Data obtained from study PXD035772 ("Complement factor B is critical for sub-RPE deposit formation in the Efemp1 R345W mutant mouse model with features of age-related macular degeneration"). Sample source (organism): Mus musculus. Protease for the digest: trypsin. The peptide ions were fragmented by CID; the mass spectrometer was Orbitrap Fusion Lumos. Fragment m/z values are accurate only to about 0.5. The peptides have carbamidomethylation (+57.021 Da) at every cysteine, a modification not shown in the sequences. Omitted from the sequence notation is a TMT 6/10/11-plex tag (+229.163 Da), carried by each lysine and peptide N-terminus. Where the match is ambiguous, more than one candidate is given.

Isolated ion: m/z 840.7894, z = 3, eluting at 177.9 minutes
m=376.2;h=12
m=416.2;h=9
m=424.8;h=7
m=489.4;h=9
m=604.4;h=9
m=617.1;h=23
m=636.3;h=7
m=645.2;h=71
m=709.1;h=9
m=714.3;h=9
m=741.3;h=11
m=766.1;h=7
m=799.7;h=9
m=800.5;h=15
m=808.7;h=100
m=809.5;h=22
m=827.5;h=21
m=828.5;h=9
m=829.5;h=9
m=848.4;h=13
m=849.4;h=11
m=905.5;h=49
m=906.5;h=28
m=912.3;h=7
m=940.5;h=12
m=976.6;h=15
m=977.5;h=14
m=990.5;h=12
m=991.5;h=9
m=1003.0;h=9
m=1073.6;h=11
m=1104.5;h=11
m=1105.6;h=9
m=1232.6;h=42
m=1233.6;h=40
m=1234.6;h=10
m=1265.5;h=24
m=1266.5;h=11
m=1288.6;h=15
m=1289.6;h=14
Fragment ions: 376.2 y1, 489.4 y2, 604.4 y3, 848.4 y5, 424.8 y5 2+, 905.5 y6, 976.6 y7, 1288.6 y10, 645.2 y10 2+, 766.1 y12 2+, 714.3 b4, 827.5 b5, 990.5 b6, 1232.6 b8, 808.7 b12 2+, 709.1 y11 2+ or b10 2+, 1104.5 b7 or y8, 828.5 b5 isotope, 906.5 y6 isotope, 991.5 b6 isotope, 1233.6 b8 isotope, 1289.6 y10 isotope
Likeliest peptide: NQLEIYNQPSQAGPFDIK
Chance of being right: 99%
Modified residues: only the fixed ones; Calculated monoisotopic mass: 2519.3426 Da; Precursor mass error: +1.5 ppm; Matched intensity: 70%; Precursor neutral mass: 2519.346 Da; Residues the ladder does not order: N1-E4, N7-Q8, P9-Q11, P14-F15